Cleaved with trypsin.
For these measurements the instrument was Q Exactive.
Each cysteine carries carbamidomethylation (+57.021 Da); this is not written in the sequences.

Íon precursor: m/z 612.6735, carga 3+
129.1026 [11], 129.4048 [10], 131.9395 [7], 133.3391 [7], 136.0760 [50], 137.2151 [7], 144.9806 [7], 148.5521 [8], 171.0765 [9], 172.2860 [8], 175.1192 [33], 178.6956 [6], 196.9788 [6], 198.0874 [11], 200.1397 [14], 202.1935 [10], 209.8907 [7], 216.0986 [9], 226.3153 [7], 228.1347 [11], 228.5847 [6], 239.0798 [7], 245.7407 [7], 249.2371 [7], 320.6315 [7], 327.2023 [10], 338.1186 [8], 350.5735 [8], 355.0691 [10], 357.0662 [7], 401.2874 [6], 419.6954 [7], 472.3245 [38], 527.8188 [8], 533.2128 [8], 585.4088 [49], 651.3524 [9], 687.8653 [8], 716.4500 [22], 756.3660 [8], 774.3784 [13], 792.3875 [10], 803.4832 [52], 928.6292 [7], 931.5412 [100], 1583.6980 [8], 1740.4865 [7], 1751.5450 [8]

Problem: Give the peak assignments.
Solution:
imm(Y)	136.08
y1	175.12
internal-NT-H2O	198.09
a2	200.14
internal-NT	216.10
b2	228.13
b3	327.20
y3	401.29
y4	472.32
y5	585.41
y6	716.45
b7-H2O	774.38
b7	792.39
y7	803.48
y8	931.54

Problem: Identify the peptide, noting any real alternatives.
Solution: QVVYSNTIQSMIAIIR
ID confidence: 0.99

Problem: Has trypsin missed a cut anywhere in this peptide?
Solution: Zero.

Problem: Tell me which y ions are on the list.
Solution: y1, y3, y4, y5, y6, y7 and y8.

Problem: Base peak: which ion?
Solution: The peak at m/z 931.5412 is assigned to y8, which represents the last 8 residues (QSMIAIIR), charge 1+.